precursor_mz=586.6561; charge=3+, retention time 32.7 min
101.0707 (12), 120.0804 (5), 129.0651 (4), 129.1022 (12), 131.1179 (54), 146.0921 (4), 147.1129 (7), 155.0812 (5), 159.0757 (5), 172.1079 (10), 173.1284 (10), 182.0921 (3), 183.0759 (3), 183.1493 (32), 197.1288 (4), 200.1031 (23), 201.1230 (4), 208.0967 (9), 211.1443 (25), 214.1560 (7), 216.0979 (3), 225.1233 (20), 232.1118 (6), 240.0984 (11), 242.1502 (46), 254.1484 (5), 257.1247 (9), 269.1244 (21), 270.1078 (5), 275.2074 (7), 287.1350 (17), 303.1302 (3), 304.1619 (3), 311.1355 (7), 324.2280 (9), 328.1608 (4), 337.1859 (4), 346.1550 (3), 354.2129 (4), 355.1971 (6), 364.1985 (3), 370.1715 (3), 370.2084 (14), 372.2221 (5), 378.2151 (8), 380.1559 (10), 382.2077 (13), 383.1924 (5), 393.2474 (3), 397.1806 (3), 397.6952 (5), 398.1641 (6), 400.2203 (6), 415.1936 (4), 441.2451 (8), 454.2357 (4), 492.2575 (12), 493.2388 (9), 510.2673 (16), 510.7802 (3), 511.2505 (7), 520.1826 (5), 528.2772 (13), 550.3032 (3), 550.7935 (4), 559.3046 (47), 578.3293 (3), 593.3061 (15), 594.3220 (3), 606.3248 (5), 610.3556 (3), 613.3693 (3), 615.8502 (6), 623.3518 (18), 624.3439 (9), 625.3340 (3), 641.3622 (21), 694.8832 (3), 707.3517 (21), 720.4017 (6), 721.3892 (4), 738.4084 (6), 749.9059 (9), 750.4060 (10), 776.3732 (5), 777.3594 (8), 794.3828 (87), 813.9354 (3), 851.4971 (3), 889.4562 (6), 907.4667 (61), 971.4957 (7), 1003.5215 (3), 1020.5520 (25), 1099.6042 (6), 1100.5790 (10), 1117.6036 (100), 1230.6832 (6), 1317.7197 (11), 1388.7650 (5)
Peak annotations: 147.1129 = y1 | 275.2074 = y2 | 378.2151 = y3 | 492.2575 = y4 | 593.3061 = y5 | 707.3517 = y6 | 794.3828 = y7 | 397.6952 = y7++ | 907.4667 = y8 | 454.2357 = y8++ | 1020.5520 = y9 | 510.7802 = y9++ | 1117.6036 = y10 | 559.3046 = y10++ | 1230.6832 = y11 | 615.8502 = y11++ | 1317.7197 = y12 | 1388.7650 = y13 | 694.8832 = y13++ | 242.1502 = b2 | 370.2084 = b3 | 441.2451 = b4 | 528.2772 = b5 | 641.3622 = b6 | 738.4084 = b7 | 851.4971 = b8 | 129.1022 = y1-H2O | 776.3732 = y7-H2O | 777.3594 = y7-NH3 | 889.4562 = y8-H2O | 1003.5215 = y9-NH3 | 1100.5790 = y10-NH3 | 550.3032 = y10-H2O++ | 550.7935 = y10-NH3++ | 749.9059 = y14-H2O++ | 750.4060 = y14-NH3++ | 813.9354 = y15-H2O++ | 225.1233 = b2-NH3 | 510.2673 = b5-H2O | 511.2505 = b5-NH3 | 623.3518 = b6-H2O | 720.4017 = b7-H2O | 721.3892 = b7-NH3 | 214.1560 = a2 | 613.3693 = a6 | 159.0757 = int. AS | 172.1079 = int. QA-CO | 173.1284 = int. SL-CO | 183.1493 = int. LP-CO | 200.1031 = int. QA | 201.1230 = int. SL | 211.1443 = int. LP | 216.0979 = int. NT | 232.1118 = int. CK | 257.1247 = int. QQ | 269.1244 = int. QAS-H2O | 287.1350 = int. QAS | 303.1302 = int. SNT | 324.2280 = int. LPL | 328.1608 = int. QQA | 346.1550 = int. NCK | 400.2203 = int. QASL | 415.1936 = int. QQAS | 101.0707 = imm Q
Candidates, best first:
- LQQASLPLLSNTNCKK [0.99]
Mods: none; Formula: C75H132N22O24S; Monoisotopic mass: 1756.9506 Da; Precursor mass error: -2.3 ppm; Share of listed intensity explained: 79%; Backbone bonds with an ion: 14 of 15; Protein: Chymotrypsinogen A (P00766); Species: Bos taurus; Residues the ladder does not order: L1-Q2

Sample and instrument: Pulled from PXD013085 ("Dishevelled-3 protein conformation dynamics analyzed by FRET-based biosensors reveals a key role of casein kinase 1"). The biological source of the sample is Homo sapiens. Experimental condition: strain: HEK293; material: immunoprecipitated FLAG-DVL3 gel band from cells; genotype: FLAG-DVL3 overexpression; extract: TiO2 phosphopeptide enrichment; method: nanoLC-MS/MS DDA HCD, 65 min gradient. The peptides result from digestion with trypsin. Fragmented using HCD.